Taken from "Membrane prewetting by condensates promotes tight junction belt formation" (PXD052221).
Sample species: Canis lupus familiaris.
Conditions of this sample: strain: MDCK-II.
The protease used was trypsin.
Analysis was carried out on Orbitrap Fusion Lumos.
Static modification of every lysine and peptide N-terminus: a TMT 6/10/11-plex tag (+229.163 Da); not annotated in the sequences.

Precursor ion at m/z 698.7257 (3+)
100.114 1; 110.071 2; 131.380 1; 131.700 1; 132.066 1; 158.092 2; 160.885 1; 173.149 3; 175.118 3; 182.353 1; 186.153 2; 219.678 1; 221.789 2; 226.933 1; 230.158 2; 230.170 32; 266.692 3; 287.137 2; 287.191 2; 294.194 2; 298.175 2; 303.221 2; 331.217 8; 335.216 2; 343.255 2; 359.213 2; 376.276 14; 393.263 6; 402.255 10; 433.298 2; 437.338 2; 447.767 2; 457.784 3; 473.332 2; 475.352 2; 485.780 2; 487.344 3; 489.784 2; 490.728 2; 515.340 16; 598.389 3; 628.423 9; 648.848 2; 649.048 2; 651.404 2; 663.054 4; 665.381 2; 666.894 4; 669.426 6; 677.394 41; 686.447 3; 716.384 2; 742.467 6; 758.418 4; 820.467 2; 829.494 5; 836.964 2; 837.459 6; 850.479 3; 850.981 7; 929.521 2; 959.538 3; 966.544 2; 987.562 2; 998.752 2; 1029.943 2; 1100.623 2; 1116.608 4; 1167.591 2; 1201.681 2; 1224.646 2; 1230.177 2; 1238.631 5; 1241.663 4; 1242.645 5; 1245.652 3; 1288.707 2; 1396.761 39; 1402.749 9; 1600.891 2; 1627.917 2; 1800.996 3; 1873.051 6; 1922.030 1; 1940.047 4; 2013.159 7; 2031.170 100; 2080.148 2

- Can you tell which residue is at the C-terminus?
  K, that is, lysine.

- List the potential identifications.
  TALINSTGEEVAM(ox)RK [99%]

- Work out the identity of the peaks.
  y1 376.28
y2^2 266.69
y6^2 489.78
b1 331.22
b2 402.26
b3 515.34
b4 628.42
b5 742.47
b6 829.49
b8 987.56
b9 1116.61
b10 1245.65
y4-64 686.45
y6-64^2 457.78
y8-64 1100.62
y9-64 1201.68
y10-64 1288.71
y11-64 1402.75
a1 303.22
a3 487.34
precursor-64^3 677.39
cleaved tag 230.17

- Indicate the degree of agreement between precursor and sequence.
  Calculated m/z: 698.7258; error: -0.2 ppm.

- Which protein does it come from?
  Prelamin-A/C (LMNA, A0A8C0TCD0), residues 529 to 543.

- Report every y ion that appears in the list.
  y1, y2 and y6.